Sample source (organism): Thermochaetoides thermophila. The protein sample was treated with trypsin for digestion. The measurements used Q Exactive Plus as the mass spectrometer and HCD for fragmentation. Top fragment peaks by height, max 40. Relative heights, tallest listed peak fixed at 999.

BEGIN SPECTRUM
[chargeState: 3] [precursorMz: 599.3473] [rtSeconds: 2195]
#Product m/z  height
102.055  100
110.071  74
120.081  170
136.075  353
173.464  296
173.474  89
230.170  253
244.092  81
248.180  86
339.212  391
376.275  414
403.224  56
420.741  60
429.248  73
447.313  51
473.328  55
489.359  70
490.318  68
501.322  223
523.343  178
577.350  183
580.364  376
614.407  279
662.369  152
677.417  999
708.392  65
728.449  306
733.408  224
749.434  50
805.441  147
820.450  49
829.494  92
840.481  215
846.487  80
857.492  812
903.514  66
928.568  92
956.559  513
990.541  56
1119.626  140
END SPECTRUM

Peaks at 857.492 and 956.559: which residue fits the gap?
That is a gap of 99.067, so it matches valine (V) (residue mass 99.068).

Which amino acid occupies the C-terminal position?
Lysine (K)

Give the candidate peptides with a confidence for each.
* [TMT6plex]-TGLLNEVYPGFK[TMT6plex] - 0.99

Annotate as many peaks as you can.
  102.06 immonium E
  120.08 immonium F
  136.08 immonium Y
  230.17 intact tag
  244.09 int(NE)
  339.21 y4²⁺
  376.28 y1
  420.74 y5²⁺
  473.33 a3
  501.32 b3
  523.34 y2
  580.36 y3
  614.41 b4
  677.42 y4
  728.45 b5
  733.41 y11²⁺
  829.49 a6
  840.48 y5
  857.49 b6
  928.57 a7
  956.56 b7
  1119.63 b8

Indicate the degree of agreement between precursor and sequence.
Error in ppm: -4.7 (calculated m/z 599.3501).

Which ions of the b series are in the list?
b3, b4, b5, b6, b7 and b8.

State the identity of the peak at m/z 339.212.
At m/z 339.212 the ion is y4²⁺, which denotes the last 4 residues (PGFK), charge 2+.